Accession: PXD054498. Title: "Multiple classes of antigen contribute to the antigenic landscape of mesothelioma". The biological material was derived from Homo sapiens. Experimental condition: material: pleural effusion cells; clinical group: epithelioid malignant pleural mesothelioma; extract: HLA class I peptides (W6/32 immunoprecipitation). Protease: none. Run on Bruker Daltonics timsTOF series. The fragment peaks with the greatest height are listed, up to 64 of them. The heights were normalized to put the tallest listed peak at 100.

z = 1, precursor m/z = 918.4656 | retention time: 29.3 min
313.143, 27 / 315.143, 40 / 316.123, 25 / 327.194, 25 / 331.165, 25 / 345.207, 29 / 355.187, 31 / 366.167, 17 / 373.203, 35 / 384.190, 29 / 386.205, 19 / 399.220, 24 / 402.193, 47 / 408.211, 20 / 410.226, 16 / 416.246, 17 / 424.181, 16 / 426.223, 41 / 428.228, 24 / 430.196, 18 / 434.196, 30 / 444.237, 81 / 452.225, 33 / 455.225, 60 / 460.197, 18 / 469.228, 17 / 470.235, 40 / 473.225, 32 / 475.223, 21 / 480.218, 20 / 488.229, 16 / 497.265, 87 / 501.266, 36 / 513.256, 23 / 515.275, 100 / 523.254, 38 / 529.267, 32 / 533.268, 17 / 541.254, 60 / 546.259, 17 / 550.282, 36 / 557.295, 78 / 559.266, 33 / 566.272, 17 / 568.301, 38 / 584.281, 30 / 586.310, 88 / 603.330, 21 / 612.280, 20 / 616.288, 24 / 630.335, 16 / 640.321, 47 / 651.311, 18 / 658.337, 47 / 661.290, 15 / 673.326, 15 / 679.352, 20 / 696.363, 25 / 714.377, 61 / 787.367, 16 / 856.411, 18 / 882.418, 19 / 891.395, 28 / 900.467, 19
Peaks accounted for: 315.143 (y2-H2O) | 327.194 (int(AIAA)) | 345.207 (a4) | 373.203 (b4) | 416.246 (a5) | 444.237 (b5) | 475.223 (y4) | 497.265 (b6-H2O) | 515.275 (b6) | 546.259 (y5) | 568.301 (b7-H2O) | 586.310 (b7) | 696.363 (b8-H2O)
Peptide call: STAIAAAQW
P(correct): 99%
Alternative assignments: -
Modifications: none; Formula: C41H63N11O13; Theoretical neutral mass: 917.4607 Da; Precursor mass error: -2.6 ppm; Backbone bonds with an ion: 4 of 8; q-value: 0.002; Observed mass: 917.458 Da